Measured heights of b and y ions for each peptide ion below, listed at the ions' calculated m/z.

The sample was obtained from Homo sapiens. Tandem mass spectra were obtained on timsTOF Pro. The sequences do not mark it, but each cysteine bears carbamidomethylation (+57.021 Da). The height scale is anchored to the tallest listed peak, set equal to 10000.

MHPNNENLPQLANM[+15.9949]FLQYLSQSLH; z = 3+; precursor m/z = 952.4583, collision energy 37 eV
269.107,6665 (b2)
356.193,7280 (y3)
488.248,612 (y8^2)
571.283,6396 (y5)
588.267,6465 (b10^2)
594.245,3062 (b5)
644.809,612 (b11^2)
684.367,8569 (y6)
737.349,7144 (b13^2)
810.867,2109 (b14^2)
847.431,2856 (y7)
950.415,3945 (b8)
953.480,10000 (y16^2)
975.489,2041 (y8)
1086.504,7075 (b18^2)
1088.573,1632 (y9)
1175.526,3945 (b10)
1235.642,5713 (y10)
1288.610,5103 (b11)
1359.647,2788 (b12)

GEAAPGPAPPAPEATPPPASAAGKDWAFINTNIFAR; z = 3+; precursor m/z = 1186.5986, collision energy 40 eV
258.108,8569 (b3)
483.220,6963 (b6)
548.301,804 (y9^2)
580.273,10000 (b7)
651.310,5444 (b8)
916.452,7944 (b11)
1122.582,5444 (y21^2)
1273.145,804 (y24^2)

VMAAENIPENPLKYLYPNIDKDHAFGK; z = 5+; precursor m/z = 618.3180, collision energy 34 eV
351.203,5933 (y3)
401.714,8130 (y7^2)
422.240,2637 (y4)
502.233,10000 (b5)
616.276,7690 (b6)
621.317,8462 (y11^2)
802.421,4285 (y7)
840.923,6924 (y14^2)
842.442,9561 (b15^2)
917.448,2417 (y8)
1030.532,9009 (y9)
1241.627,1208 (y11)
1404.691,5054 (y12)

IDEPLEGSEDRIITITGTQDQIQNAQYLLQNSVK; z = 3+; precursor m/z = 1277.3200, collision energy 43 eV
447.256,6484 (y4)
568.298,4622 (b5)
575.315,6138 (y5)
688.399,10000 (y6)
697.340,3171 (b6)
703.375,7725 (y12^2)
754.362,4482 (b7)
801.483,1724 (y7)
881.460,5723 (y15^2)
964.546,1931 (y8)
1024.524,4551 (y18^2)
1035.023,6069 (b19^2)
1075.048,5518 (y19^2)
1092.537,8550 (b20^2)
1092.605,5239 (y9)
1163.642,3586 (y10)
1182.114,8140 (y21^2)
1213.108,3862 (b22^2)
1277.685,5723 (y11)
1373.248,3723 (y24^2)
1405.743,3862 (y12)
1433.707,5171 (b26^2)
1467.733,1517 (b13)
1518.828,3655 (y13)
1571.781,2827 (b28^2)
1628.323,5171 (b29^2)
1681.864,2551 (b15)
1692.352,6274 (b30^2)

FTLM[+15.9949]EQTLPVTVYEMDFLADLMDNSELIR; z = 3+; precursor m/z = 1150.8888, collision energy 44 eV
401.287,10000 (y3)
977.472,6343 (y8)
980.476,5161 (b8)
1037.977,6343 (y17^2)
1090.556,4409 (y9)
1205.583,5483 (y10)

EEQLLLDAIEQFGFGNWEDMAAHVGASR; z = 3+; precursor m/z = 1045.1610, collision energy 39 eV
387.151,10000 (b3)
500.235,8921 (b4)
613.319,8140 (b5)
626.337,7061 (y6)
697.374,7939 (y7)
726.403,5688 (b6)
768.411,5981 (y8)
824.370,9019 (y15^2)
841.430,5098 (b7)
852.881,7158 (y16^2)
926.415,9707 (y17^2)
990.445,7646 (y18^2)
1054.966,5688 (y19^2)
1111.508,8726 (y20^2)
1147.026,5586 (y21^2)
1204.540,5391 (y22^2)
1261.082,5000 (y23^2)
1317.624,7354 (y24^2)
1374.166,7549 (y25^2)

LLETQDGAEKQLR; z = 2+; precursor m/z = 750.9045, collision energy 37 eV
227.175,6089 (b2)
288.203,9893 (y2)
356.218,5977 (b3)
457.266,4131 (b4)
544.357,5654 (y4)
585.324,7935 (b5)
673.399,8154 (y5)
700.351,4890 (b6)
744.436,9458 (y6)
801.458,6738 (y7)
828.410,3044 (b8)
916.485,4673 (y8)
957.452,2065 (b9)
1044.543,6304 (y9)
1213.606,5762 (b11)
1274.634,10000 (y11)
1326.690,6958 (b12)

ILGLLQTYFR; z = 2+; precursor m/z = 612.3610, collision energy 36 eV
284.197,8457 (b3)
485.251,4634 (y3)
510.365,5854 (b5)
586.298,4390 (y4)
714.357,10000 (y5)
827.441,6504 (y6)
997.547,7969 (y8)
1110.631,7153 (y9)

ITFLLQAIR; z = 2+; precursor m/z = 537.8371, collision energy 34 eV
359.240,1047 (y3)
362.207,6333 (b3)
487.299,8271 (y4)
600.383,5708 (y5)
713.467,10000 (y6)
860.535,7383 (y7)
961.583,5391 (y8)

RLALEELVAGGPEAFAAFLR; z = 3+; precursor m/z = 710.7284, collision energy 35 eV
413.245,5083 (b7^2)
435.271,3496 (y3)
454.314,4973 (b4)
498.298,5303 (b9^2)
511.277,4973 (y9^2)
577.346,1530 (y5)
583.356,6064 (b5)
712.399,10000 (b6)
724.414,6558 (y6)
795.451,3279 (y7)
825.483,3552 (b7)
924.494,4043 (y8)
924.551,2732 (b8)
978.533,4810 (b19^2)
995.588,2788 (b9)
1021.547,2405 (y9)
1052.610,4153 (b10)
1078.568,3115 (y10)
1109.631,2021 (b11)
1135.589,3716 (y11)
1206.627,2842 (y12)
1335.727,1968 (b13)

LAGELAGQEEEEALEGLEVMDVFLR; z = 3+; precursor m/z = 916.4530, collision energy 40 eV
288.203,6646 (y2)
371.193,7305 (b4)
435.271,5000 (y3)
484.277,3552 (b5)
534.340,5000 (y4)
555.314,10000 (b6)
561.305,8091 (y9^2)
612.335,5854 (b7)
649.367,3618 (y5)
654.337,7173 (y11^2)
710.879,4211 (y12^2)
780.407,5659 (y6)
879.476,4670 (y7)
998.479,2106 (b10)
1008.518,7695 (y8)
1121.602,2896 (y9)
1127.521,4604 (b11)
1178.624,3948 (y10)
1256.564,4802 (b12)
1307.666,2434 (y11)
1327.601,4014 (b13)
1440.685,3027 (b14)

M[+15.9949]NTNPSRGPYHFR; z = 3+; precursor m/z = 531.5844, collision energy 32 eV
466.746,5674 (y7^2)
510.262,5068 (y8^2)
558.789,10000 (y9^2)
615.810,5068 (y10^2)
666.334,3311 (y11^2)
723.355,6147 (y12^2)
776.384,4595 (y6)

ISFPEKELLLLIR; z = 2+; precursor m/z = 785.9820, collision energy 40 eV
201.123,10000 (b2)
348.192,6353 (b3)
401.287,6216 (y3)
514.371,7363 (y4)
627.455,8716 (y5)
702.382,3647 (b6)
740.539,4729 (y6)
831.425,5137 (b7)
869.582,6826 (y7)
944.509,4932 (b8)
997.677,5137 (y8)
1126.719,608 (y9)
1223.772,2365 (y10)
1370.841,3513 (y11)